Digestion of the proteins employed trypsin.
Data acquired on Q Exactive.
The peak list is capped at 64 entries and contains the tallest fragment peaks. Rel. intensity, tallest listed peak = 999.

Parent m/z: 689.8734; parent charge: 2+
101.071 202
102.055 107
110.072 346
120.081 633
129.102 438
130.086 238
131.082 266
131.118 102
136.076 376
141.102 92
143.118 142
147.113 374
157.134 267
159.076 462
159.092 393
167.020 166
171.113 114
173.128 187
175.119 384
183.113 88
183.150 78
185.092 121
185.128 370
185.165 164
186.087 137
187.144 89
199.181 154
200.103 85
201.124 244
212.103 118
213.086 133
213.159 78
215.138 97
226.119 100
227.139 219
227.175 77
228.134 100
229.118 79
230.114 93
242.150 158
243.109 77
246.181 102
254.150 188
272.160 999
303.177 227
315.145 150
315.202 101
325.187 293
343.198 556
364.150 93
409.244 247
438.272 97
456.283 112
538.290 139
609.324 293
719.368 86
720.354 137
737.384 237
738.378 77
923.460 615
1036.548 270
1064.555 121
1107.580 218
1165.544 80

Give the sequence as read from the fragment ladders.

Precursor m/z 689.8734, charge 2+, neutral mass 1377.732 Da.

y-ion ladder, read starting at the C-terminus, from H2O plus a proton (19.018):
y1 147.113: +128.095 = K
y2 246.181: +99.068 = V
y3 409.244: +163.063 = Y
y4 538.290: +129.046 = E
y5 609.324: +71.034 = A
y6 737.384: +128.060 = Q
y7 923.460: +186.076 = W
y8 1036.548: +113.088 = L/I
y9 1107.580: +71.032 = A
Interval from the last y ion to the full peptide (MH+): 271.16 = residues not identified by this step

From the N-terminus, the b series, with one proton (1.007) as its origin:
b2 159.076: +158.069 = a gap, perhaps A + S, or G + T
b3 272.160: +113.084 = L/I
b4 343.198: +71.038 = A
b5 456.283: +113.085 = L/I

These steps get as far as [158.069 Da]LALWQAEYVK, leaving the gaps open. L stands for leucine or isoleucine, which have the same mass.

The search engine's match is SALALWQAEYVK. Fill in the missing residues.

SA accounts for the 158.069 gap (calc. 158.069).
Its calculated mass is 1377.729 Da, and the precursor gives 1377.732.

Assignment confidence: firm
Peak labels: {"101.071": "imm Q", "102.055": "imm E", "129.102": "y1-H2O", "130.086": "y1-NH3", "131.082": "a2", "136.076": "imm Y", "147.113": "y1", "157.134": "internal AL-CO", "159.076": "b2", "159.092": "imm W", "185.128": "internal AL", "200.103": "internal QA", "246.181": "y2", "254.150": "b3-H2O", "272.160": "b3", "315.145": "internal WQ", "315.202": "a4", "325.187": "b4-H2O", "343.198": "b4", "364.150": "internal AEY", "409.244": "y3", "438.272": "b5-H2O", "456.283": "b5", "538.290": "y4", "609.324": "y5", "719.368": "y6-H2O", "720.354": "y6-NH3", "737.384": "y6", "923.460": "y7", "1036.548": "y8", "1107.580": "y9"}